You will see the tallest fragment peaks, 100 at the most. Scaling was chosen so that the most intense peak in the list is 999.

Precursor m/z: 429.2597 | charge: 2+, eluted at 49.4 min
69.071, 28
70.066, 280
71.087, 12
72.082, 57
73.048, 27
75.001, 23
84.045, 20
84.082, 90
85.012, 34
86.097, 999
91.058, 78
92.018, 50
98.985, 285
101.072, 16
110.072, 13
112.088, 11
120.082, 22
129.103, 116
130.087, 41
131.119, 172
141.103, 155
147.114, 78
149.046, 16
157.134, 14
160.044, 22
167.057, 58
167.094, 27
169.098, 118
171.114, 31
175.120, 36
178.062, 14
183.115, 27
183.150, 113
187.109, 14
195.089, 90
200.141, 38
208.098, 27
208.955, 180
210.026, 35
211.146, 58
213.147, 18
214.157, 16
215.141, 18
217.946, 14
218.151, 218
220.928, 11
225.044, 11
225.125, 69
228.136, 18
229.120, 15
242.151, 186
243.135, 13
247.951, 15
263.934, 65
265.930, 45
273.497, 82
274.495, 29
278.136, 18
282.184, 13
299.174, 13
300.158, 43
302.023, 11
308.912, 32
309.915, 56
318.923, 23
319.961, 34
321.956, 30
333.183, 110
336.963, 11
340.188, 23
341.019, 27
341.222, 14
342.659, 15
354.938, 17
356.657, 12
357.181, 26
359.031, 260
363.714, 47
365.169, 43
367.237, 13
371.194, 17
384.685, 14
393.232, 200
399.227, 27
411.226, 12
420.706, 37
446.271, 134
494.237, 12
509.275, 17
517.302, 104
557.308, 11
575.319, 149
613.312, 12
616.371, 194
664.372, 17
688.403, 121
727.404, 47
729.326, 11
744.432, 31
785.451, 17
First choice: IQVAIDAK (99%)
Modified residues: none
Chemical formula: C38H68N10O12
Intensity explained: 40%
Bond coverage: 6 of 7
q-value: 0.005
Residues the ladder does not order: A4-I5
Identified fragments:
86.097 → Imm-L/I
218.151 → y2
616.371 → y6
242.151 → b2
129.103 → y1-18
333.183 → y3
517.302 → y5
84.082 → Imm-K-17
147.114 → y1
225.125 → b2-17
72.082 → Imm-V
363.714 → y7-18^2
727.404 → y7-17
300.158 → internal AID
130.087 → y1-17
200.141 → y2-18
744.432 → y7
399.227 → internal VAID
84.045 → Imm-Q-17
371.194 → internal AIDA
214.157 → a2
101.072 → Imm-Q
341.222 → b3
299.174 → internal QVA
Likely co-fragmented peptide: APLELGTR, 2+, precursor 428.75. Ions: b2 169.098, y1 175.120, b3 282.184, b4 411.226, y5 575.319, y6 688.403

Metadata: The peptides result from digestion with trypsin. Spectrometer: Q Exactive.